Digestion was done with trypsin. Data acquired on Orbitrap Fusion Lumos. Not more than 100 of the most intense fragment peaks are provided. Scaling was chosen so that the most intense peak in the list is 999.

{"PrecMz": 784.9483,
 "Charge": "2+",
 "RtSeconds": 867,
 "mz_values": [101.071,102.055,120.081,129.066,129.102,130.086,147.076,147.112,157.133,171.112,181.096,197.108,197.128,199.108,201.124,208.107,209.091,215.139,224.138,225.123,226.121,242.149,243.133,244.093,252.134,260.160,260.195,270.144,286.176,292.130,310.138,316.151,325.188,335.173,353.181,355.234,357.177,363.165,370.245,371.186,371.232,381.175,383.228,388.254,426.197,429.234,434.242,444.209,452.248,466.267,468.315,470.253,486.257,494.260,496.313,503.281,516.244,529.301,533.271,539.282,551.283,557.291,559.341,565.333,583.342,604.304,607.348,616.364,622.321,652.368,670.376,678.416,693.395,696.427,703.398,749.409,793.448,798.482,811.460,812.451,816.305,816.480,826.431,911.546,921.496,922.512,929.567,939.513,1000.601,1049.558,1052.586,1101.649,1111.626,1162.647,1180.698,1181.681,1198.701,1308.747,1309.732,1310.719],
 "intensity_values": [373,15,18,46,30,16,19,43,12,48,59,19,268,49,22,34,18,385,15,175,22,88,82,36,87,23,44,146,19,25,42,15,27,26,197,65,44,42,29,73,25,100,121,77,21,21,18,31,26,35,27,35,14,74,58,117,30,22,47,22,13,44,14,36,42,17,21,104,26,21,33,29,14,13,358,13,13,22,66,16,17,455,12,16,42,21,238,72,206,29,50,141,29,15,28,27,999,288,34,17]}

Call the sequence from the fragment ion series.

Since the precursor at m/z 784.9483 has charge 2+, its neutral mass is 1567.882 Da.

y series, C-terminal residue first, counted from water plus a proton (19.018):
y1 147.112: +128.094 = K
y2 260.195: +113.083 = L/I
y3 388.254: +128.059 = Q
y4 503.281: +115.027 = D
y5 616.364: +113.083 = L/I
y6 703.398: +87.034 = S
y7 816.480: +113.082 = L/I
y8 929.567: +113.087 = L/I
y9 1000.601: +71.034 = A
y10 1101.649: +101.048 = T
y11 1198.701: +97.052 = P
MH+ exceeds the last y ion by 370.19, corresponding to a gap of unknown composition

Sequence with mass gaps: (370.19 Da)PTALLSLDQLK. Any L could be I.

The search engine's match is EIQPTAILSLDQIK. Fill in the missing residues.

370.19 Da is EIQ, whose residues add up to 370.185.
Its calculated mass is 1567.882 Da, and the precursor gives 1567.882.

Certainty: 0.99
Explained peaks: 147.112 is y1, 260.195 is y2, 388.254 is y3, 503.281 is y4, 616.364 is y5, 703.398 is y6, 816.480 is y7, 929.567 is y8, 1000.601 is y9, 1101.649 is y10, 1198.701 is y11, 243.133 is b2, 129.102 is y1-H2O, 130.086 is y1-NH3, 370.245 is y3-H2O, 371.232 is y3-NH3, 486.257 is y4-NH3, 911.546 is y8-H2O, 1180.698 is y11-H2O, 1181.681 is y11-NH3, 1308.747 is y12-H2O, 1309.732 is y12-NH3, 225.123 is b2-H2O, 353.181 is b3-H2O, 551.283 is b5-H2O, 622.321 is b6-H2O, 102.055 is a1, 215.139 is a2, 171.112 is int. PT-CO, 181.096 is int. PT-H2O, 199.108 is int. PT, 201.124 is int. LS, 242.149 is int. IQ, 244.093 is int. DQ, 252.134 is int. PTA-H2O, 270.144 is int. PTA, 286.176 is int. TAI, 316.151 is int. SLD, 357.177 is int. LDQ, 383.228 is int. PTAI, 429.234 is int. LSLD, 444.209 is int. SLDQ, 496.313 is int. PTAIL, 583.342 is int. PTAILS, 101.071 is immonium Q